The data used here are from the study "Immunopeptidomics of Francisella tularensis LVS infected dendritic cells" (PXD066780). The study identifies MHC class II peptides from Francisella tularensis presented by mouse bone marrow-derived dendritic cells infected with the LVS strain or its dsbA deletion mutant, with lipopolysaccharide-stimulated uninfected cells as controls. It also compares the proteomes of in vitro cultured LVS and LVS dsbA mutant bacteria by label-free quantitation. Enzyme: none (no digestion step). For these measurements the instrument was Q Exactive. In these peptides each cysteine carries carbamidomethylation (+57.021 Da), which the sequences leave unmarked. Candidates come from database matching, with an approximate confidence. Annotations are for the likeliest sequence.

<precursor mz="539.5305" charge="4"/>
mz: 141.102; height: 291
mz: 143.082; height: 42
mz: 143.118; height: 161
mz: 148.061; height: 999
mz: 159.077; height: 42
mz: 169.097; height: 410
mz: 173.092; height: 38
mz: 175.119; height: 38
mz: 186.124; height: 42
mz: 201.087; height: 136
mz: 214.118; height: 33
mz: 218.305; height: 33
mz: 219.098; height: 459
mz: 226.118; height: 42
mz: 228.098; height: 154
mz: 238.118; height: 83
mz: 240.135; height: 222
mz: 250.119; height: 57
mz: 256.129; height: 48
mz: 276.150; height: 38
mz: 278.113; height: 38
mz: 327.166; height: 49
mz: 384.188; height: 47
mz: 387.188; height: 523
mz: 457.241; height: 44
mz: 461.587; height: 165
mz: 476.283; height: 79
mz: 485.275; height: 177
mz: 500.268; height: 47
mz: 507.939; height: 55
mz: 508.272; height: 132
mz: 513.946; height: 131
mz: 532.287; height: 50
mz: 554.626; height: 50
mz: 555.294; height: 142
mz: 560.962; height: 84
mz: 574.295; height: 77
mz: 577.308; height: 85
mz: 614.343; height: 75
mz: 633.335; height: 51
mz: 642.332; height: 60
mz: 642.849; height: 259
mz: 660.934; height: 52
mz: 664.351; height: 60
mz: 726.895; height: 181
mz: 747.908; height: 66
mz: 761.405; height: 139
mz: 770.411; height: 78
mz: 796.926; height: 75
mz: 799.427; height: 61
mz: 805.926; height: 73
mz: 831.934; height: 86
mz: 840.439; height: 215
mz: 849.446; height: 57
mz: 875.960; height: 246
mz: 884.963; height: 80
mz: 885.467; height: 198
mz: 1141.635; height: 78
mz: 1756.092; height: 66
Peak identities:
148.061 y1
219.098 y2
387.188 y4
485.275 b5
799.427 b8
614.343 b13++
642.849 b14++
726.895 b16++
770.411 b17++
513.946 b17+++
805.926 b18++
849.446 b19++
884.963 b20++
201.087 y2-H2O
141.102 b3-H2O++
761.405 b17-H2O++
796.926 b18-H2O++
840.439 b19-H2O++
875.960 b20-H2O++
143.118 a2
143.082 int. AA
159.077 int. AS
169.097 int. PA
214.118 int. AAA
226.118 int. GPA
238.118 int. PAS-H2O
240.135 int. APA
256.129 int. PAS
327.166 int. PASA
Call: GIKADKADKAAASGPASASAPAAE
How sure: 0.90
Mods: none; Elemental formula: C90H151N27O34; Theoretical neutral mass: 2154.0917 Da; Matched intensity: 71%; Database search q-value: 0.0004